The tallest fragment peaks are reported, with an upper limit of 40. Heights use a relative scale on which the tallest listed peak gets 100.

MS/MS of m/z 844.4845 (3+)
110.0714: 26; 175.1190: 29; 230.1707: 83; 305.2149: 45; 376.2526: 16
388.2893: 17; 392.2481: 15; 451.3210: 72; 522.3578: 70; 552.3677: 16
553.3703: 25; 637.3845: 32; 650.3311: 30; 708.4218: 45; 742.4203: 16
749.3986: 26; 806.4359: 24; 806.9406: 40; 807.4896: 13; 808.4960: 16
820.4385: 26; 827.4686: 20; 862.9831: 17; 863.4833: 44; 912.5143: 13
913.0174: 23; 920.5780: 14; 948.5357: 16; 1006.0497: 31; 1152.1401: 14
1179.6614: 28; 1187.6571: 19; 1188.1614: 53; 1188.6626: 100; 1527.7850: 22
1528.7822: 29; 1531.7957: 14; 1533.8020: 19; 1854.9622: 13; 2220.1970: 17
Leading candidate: [+304.2071]-SEEVATK[+304.2071]EELVADAK[+304.2071] 99%
Modified residues: a TMTpro tag on the N-terminus, a TMTpro tag on K7 and a TMTpro tag on K15
Theoretical neutral mass: 2530.4312 Da
Intensity explained: 43%
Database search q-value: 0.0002
From protein: Neurofilament medium polypeptide (NEFM, P07197)
Protein positions: 592-606
Order taken from the database: T6-E9
Explained peaks:
305.2149 whole tag
392.2481 b1
451.3210 y1
522.3578 y2
637.3845 y3
650.3311 b3
708.4218 y4
749.3986 b4
806.4359 b9^2
806.9406 b9^2 13C
807.4896 y5
820.4385 b5
862.9831 b10^2
912.5143 b11^2
913.0174 b11^2 13C
920.5780 y6

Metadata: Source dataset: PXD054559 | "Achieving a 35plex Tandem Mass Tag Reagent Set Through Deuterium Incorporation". Origin (species): Homo sapiens. The sample: material: cells. Proteolytic enzyme: trypsin. Tandem mass spectra were obtained by HCD.